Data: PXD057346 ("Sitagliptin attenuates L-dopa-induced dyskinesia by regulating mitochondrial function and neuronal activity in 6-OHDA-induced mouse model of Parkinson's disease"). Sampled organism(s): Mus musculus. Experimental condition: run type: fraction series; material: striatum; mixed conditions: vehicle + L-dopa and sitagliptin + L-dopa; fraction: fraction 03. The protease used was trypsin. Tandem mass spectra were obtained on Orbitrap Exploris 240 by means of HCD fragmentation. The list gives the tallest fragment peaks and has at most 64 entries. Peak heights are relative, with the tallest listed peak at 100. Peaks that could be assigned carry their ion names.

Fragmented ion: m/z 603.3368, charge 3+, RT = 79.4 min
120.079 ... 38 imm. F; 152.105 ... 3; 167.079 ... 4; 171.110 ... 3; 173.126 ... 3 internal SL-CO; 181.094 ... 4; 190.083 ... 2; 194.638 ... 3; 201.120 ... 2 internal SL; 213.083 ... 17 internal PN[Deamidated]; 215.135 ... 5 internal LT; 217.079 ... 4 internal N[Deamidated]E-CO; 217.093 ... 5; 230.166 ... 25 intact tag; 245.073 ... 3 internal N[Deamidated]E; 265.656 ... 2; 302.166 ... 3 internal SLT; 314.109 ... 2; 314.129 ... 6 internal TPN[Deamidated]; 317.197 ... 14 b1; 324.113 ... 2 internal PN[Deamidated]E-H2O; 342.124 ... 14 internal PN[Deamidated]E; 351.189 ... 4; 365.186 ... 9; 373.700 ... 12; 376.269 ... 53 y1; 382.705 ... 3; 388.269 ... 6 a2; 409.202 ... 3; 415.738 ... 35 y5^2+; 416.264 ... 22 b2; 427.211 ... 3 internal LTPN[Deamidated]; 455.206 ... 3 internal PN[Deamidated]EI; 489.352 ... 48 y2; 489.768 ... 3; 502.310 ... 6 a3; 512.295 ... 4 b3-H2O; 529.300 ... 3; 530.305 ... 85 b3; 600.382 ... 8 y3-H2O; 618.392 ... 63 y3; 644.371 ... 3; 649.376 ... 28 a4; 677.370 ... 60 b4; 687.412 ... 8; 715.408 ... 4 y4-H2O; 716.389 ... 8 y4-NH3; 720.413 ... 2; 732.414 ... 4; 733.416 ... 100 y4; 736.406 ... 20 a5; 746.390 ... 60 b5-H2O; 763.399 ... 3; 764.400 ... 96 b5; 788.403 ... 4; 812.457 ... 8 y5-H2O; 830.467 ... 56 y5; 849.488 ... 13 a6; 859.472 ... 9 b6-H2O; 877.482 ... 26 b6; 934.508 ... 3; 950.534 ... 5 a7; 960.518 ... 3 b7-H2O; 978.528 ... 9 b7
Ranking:
  [TMT6plex]-SVNFSLTPN[Deamidated]EIK[TMT6plex] [0.99]
PTMs: a TMT 6/10/11-plex tag on the N-terminus, deamidation on N9 and a TMT 6/10/11-plex tag on K12 | Molecular formula: C76[13C]8H136N16[15N]2O25 | Theoretical neutral mass: 1807.0133 Da | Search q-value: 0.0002 | Order taken from the database: none